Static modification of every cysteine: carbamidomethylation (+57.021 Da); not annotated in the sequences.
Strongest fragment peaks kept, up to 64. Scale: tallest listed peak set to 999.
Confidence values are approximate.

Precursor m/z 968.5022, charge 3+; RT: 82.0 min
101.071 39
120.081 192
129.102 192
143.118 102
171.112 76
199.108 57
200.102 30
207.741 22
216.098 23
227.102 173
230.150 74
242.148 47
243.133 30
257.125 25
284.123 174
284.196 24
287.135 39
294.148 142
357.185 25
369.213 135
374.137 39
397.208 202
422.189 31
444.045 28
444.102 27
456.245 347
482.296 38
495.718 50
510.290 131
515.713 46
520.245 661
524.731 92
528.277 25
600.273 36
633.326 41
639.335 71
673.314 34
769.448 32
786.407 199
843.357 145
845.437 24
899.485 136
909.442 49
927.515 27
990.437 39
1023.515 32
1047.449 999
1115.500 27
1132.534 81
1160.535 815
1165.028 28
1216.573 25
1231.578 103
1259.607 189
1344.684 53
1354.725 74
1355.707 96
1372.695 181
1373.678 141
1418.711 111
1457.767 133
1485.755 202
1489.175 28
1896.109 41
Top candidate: RAENEENFGIVLIPEGLIEFIPEM(+15.99)K
Conf.: 0.99
Mods: oxidation on M24 | Formula: C131H207N31O41S | Calculated mass: 2902.4786 Da | Precursor error: +2.1 ppm | Backbone bonds with an ion: 13 of 24 | Protein match: Pyrophosphate--fructose 6-phosphate 1-phosphotransferase (pfp, A0A0B7GS32) | Location: 297-321 | Measured neutral mass: 2902.485 Da
Assignments:
ion	m/z
F immonium	120.081
y1-18	129.102
int. GI-28	143.118
int. GI	171.112
int. PE-28	199.108
int. PE	227.102
y2-64	230.150
int. IE	243.133
int. PEG	284.123
int. GLI	284.196
y2	294.148
b3	357.185
int. PEM(+15.99)	374.137
int. IPEG	397.208
b7^2+	422.189
y4-64	456.245
b8^2+	495.718
int. PEGLI	510.290
b9-17^2+	515.713
y4	520.245
b5	600.273
y5	633.326
int. PEGLIE	639.335
b7	843.357
y7-64	845.437
y7	909.442
b8	990.437
b9	1047.449
a10	1132.534
b10	1160.535
b11	1259.607
a12	1344.684
y12-64	1354.725
b12	1372.695
y12	1418.711
a13	1457.767
b13	1485.755

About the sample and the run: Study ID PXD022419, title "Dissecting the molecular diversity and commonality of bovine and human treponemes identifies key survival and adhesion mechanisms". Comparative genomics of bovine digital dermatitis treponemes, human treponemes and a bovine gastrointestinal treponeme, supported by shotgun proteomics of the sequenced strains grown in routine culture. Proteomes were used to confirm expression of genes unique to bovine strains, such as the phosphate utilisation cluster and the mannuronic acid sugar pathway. Conditions of this sample: material: cell pellet. For digestion, trypsin was used. Instrument = Q Exactive.